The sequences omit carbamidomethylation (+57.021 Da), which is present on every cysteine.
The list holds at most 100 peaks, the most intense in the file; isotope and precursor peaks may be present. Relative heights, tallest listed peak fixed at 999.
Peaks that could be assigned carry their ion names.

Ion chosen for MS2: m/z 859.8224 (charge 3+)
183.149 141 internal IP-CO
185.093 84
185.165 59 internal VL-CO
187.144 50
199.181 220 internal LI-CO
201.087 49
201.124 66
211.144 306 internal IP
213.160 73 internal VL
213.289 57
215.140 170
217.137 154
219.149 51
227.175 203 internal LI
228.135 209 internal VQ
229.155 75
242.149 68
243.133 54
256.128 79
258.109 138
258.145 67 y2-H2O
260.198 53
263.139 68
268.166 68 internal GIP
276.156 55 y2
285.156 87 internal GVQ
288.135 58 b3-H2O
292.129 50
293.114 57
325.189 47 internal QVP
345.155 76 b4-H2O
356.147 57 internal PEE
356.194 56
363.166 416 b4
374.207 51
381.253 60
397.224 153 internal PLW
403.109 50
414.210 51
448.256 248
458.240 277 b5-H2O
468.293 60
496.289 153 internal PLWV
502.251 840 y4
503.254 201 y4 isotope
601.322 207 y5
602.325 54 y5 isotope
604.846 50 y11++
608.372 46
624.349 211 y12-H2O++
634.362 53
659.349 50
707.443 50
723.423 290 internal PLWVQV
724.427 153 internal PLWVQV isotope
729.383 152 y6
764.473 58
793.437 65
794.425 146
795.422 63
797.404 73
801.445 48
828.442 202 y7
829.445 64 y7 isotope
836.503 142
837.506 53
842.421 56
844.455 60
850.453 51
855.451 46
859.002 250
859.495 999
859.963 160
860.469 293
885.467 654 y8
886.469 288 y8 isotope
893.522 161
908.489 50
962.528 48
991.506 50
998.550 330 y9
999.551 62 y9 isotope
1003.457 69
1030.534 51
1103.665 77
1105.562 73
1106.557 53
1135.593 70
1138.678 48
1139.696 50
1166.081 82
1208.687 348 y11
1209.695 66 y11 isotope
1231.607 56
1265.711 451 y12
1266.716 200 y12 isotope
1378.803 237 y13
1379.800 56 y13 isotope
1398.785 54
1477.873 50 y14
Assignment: GTFGIPLWVQVLGPLIGVQVPEEK as its M+1 isotope (strong)
Mods: none | Molecular formula: C123H194N28O32 | Monoisotopic mass: 2575.4414 Da | Bond coverage: 12 of 23 | From protein: Glutathione S-transferase theta-2B (GSTT2B, P0CG30) | Residues: 108-131 | Taxon: Homo sapiens | Observed mass: 2576.445 Da (M+1 peak)

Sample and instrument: Origin (species): Homo sapiens. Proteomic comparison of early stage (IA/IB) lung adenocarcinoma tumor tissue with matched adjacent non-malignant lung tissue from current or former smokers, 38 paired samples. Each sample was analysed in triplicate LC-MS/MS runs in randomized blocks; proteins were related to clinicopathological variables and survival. Conditions of this sample: material: lung tissue; clinical group: lung adenocarcinoma tumor; method: nanoLC-MS/MS, Q Exactive Plus, data-dependent, label-free. Peptides were produced with trypsin as the protease. Fragmentation by HCD.